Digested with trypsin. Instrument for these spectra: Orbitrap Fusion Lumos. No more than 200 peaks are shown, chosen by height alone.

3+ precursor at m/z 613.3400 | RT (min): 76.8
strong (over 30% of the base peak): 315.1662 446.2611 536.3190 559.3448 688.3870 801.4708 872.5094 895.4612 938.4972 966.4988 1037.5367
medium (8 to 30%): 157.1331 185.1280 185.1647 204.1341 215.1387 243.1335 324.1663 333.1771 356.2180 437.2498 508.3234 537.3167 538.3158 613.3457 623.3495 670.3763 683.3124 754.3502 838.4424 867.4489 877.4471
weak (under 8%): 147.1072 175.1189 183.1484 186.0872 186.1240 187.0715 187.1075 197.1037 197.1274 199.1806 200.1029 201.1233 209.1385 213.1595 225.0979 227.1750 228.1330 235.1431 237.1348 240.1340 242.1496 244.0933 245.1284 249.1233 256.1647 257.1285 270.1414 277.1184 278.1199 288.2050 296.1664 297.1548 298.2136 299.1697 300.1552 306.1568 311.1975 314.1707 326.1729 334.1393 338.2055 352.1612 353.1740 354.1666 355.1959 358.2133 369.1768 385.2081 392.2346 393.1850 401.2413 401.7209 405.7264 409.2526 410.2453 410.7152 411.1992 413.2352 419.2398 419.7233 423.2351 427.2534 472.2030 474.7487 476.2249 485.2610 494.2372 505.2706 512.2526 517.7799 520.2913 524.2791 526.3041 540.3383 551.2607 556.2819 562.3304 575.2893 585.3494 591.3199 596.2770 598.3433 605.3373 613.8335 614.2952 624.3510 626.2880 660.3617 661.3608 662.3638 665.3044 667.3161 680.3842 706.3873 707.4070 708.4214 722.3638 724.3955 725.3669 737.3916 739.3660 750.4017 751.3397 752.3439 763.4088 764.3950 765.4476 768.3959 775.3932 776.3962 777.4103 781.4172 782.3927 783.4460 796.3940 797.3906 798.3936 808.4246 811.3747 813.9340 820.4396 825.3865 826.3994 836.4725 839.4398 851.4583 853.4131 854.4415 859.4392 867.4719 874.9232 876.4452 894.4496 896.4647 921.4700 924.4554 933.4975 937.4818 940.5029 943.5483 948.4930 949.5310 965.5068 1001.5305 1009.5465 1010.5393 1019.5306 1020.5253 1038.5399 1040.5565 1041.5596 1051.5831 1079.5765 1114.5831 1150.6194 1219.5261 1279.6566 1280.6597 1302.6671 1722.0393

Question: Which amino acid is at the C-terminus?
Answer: Lysine, i.e. K.

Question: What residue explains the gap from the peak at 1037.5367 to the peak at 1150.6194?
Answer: The spacing of 113.0827 matches leucine or isoleucine (L/I), whose residue mass is 113.0841.

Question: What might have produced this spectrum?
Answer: LVSHVSTGGGAALELLEGK (secure, 99%)

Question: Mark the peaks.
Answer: {"895.4612": "b10", "688.3870": "y6", "966.4988": "b11", "1037.5367": "b12", "801.4708": "y7", "559.3448": "y5", "872.5094": "y8", "446.2611": "y4", "536.3190": "b5", "315.1662": "y3-18", "204.1341": "y2", "333.1771": "y3", "243.1335": "LE internal", "670.3763": "y6-18", "356.2180": "LEL internal", "157.1331": "AL-28 internal", "437.2498": "b4", "877.4471": "b10-18", "324.1663": "VSH internal", "185.1280": "AL internal", "508.3234": "a5", "185.1647": "a2", "838.4424": "b9", "215.1387": "LE-28 internal", "623.3495": "b6", "1019.5306": "b12-18", "427.2534": "ALEL internal", "225.0979": "SH internal", "314.1707": "ALE internal", "409.2526": "a4", "706.3873": "b7-18", "724.3955": "b7", "1279.6566": "b14", "227.1750": "LL internal", "485.2610": "ELLE internal", "781.4172": "b8", "419.2398": "b4-18", "199.1806": "LL-28 internal", "867.4719": "a10", "605.3373": "b6-18", "948.4930": "b11-18", "1009.5465": "a12", "213.1595": "b2", "338.2055": "LEL-18 internal", "474.7487": "b11-18(2+)", "763.4088": "b8-18", "943.5483": "y9", "419.7233": "b9(2+)", "186.1240": "y2-18", "197.1037": "SH-28 internal", "520.2913": "y11-18(2+)", "1040.5565": "y11-17", "401.2413": "y7(2+)", "854.4415": "y18-17(2+)", "1150.6194": "b13", "1038.5399": "b12 isotope", "306.1568": "VSH-18 internal", "423.2351": "VSHV internal", "411.1992": "SHVS internal", "200.1029": "GAA internal", "300.1552": "LEG internal", "187.0715": "EG internal", "186.0872": "GGA internal", "187.1075": "y2-17", "237.1348": "HV internal", "209.1385": "HV-28 internal", "410.7152": "b9-18(2+)", "1280.6597": "b14 isotope", "256.1647": "AAL internal", "392.2346": "y7-18(2+)", "624.3510": "b6 isotope", "385.2081": "AALE internal", "1020.5253": "b12-18 isotope", "896.4647": "b10 isotope", "839.4398": "b9 isotope"}

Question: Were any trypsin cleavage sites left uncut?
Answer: Zero.

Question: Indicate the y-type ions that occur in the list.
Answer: y2, y3, y4, y5, y6, y7, y8 and y9.

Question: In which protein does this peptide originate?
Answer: Phosphoglycerate kinase (g.21788, A0A1B6EX75, Cuerna arida), residues 386 to 404.

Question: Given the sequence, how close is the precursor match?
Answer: Error +2.0 ppm vs. calculated m/z 613.3388.